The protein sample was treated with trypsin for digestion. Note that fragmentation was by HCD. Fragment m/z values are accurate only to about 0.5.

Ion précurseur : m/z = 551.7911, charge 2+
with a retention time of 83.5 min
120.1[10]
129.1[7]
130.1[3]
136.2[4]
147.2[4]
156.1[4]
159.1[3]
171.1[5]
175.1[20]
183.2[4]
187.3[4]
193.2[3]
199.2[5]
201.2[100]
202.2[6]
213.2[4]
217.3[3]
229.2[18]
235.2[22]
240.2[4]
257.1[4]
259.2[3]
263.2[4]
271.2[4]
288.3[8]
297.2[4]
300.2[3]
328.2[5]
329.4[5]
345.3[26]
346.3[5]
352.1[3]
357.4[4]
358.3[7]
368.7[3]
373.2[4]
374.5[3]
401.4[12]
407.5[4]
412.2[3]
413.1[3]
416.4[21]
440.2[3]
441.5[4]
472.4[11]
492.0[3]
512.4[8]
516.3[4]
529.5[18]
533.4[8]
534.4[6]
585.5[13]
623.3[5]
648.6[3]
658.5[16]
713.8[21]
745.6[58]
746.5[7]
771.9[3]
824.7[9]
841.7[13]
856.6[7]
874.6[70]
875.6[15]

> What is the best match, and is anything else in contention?
* DIESELAGIR 0.99

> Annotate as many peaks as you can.
175.1 y1
201.2 a2
229.2 b2
288.3 y2
345.3 y3
358.3 b3
416.4 y4
512.4 y5-NH3
529.5 y5
658.5 y6
745.6 y7
746.5 y7 iso1
856.6 y8-H2O
874.6 y8
875.6 y8 iso1

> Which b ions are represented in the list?
b2 and b3.